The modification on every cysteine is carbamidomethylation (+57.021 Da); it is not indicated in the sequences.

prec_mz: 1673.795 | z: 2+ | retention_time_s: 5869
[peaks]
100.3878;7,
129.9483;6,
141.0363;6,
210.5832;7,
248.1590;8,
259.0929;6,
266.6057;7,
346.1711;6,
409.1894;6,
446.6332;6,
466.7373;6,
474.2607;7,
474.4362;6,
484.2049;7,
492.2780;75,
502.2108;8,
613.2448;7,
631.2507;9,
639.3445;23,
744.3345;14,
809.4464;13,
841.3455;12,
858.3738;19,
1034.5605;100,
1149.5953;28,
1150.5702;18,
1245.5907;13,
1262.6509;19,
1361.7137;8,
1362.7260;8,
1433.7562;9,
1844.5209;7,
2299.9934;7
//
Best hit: GSDLEELNPYFETGSM(ox)QAVLDPQGLFPFTK
Estimated probability: 90%
Theoretical neutral mass: 3345.5751 Da; Explained intensity: 70%; Backbone bonds with an ion: 10 of 29; Protein match: Enoyl reductase (ER) domain-containing protein (AXG93_4620s1650, A0A176VX20); Order not shown by the fragments: G1-E5, P9-L20, P22-Q23, G24-L25, P27-F28, T29-K30
Marked peaks:
y2 248.16
y4 492.28
y5 639.34
y7 809.45
y9 1034.56
y10 1149.60
b5 502.21
b6 631.25
b7 744.33
b8 858.37
y4-H2O 474.26
b5-H2O 484.20
b6-H2O 613.24
b8-NH3 841.35
int. EE 259.09
int. PFT 346.17

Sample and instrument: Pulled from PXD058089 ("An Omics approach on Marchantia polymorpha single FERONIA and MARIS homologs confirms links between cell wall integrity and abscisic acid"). Sample source (organism): Marchantia polymorpha. Recorded for this sample: run type: fraction series; material: thallus with rhizoids; pooled conditions: Tak-1, Tak-2, Mpfer-1, Mpmri-1; extract: strong cation exchange fractionation; fraction: SCX fraction 6. Digested with trypsin. Acquisition details: instrument Q Exactive Plus, fragmentation HCD.